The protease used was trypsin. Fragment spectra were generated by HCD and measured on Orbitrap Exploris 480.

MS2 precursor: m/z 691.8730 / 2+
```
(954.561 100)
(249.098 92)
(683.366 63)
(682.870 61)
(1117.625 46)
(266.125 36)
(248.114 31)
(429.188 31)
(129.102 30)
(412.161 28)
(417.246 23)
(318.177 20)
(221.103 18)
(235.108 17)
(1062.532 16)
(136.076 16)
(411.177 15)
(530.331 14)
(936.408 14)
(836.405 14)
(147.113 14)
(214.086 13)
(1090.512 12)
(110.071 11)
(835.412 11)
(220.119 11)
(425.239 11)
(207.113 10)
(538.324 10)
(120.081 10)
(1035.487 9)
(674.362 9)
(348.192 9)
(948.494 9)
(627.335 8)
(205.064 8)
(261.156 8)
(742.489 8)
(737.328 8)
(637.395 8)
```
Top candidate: QHYPDIVIVGNK, probability 0.99
Elemental formula: C63H99N17O18 | Mass error: -2.9 ppm | Matched intensity: 80% | Bond coverage: 8 of 11 | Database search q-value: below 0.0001
Matched peaks: 110.071 imm(H), 129.102 y1-H2O, 136.076 imm(Y), 147.113 y1, 248.114 b2-H2O, 249.098 b2-NH3, 261.156 y2, 266.125 b2, 318.177 y3, 411.177 b3-H2O, 412.161 b3-NH3, 417.246 y4, 425.239 internal PDIV, 429.188 b3, 530.331 y5, 538.324 internal PDIVI, 637.395 internal PDIVIV, 682.870 precursor-H2O++, 683.366 precursor-NH3++, 737.328 b6-NH3, 742.489 y7, 835.412 b7-H2O, 948.494 b8-H2O, 954.561 y9, 1117.625 y10